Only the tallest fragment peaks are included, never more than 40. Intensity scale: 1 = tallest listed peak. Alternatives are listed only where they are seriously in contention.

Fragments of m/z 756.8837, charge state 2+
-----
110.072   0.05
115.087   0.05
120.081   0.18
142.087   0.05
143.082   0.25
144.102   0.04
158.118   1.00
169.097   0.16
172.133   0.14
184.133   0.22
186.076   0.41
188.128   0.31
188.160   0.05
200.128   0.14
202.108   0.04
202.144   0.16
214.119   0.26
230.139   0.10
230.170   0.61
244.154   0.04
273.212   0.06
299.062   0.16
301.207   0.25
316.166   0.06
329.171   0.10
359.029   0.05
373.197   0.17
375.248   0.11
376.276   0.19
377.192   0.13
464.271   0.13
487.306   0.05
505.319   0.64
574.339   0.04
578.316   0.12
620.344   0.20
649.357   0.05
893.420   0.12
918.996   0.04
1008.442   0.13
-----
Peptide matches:
1. [+229.1629]-AYNAEDN[+0.9840]EK[+229.1629] 99%
Chemical formula: C59[13C]8H103N13[15N]2O24 | Error: +1.3 ppm | Matched intensity: 36% | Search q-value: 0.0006 | Organism: Mus musculus | Observed mass: 1511.753 Da | Stretches of unproven order: E5-D6
Peak annotations:
230.17 tag ion
273.21 a1
301.21 b1
376.28 y1
464.27 b2
487.31 y2-H2O
505.32 y2
578.32 b3
620.34 y3
649.36 b4
893.42 b6
1008.44 b7

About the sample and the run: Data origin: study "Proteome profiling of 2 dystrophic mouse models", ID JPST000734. Species: Mus musculus. Sample conditions: strain: C57BL/6 background; material: tibialis anterior muscle; health: mixed: healthy and Duchenne muscular dystrophy models; multiplexed genotypes: wild type, mdx, mdx52 (3 mice each); fraction: IEF fraction 10. Digestion protease: trypsin. Measured on Q Exactive (HCD).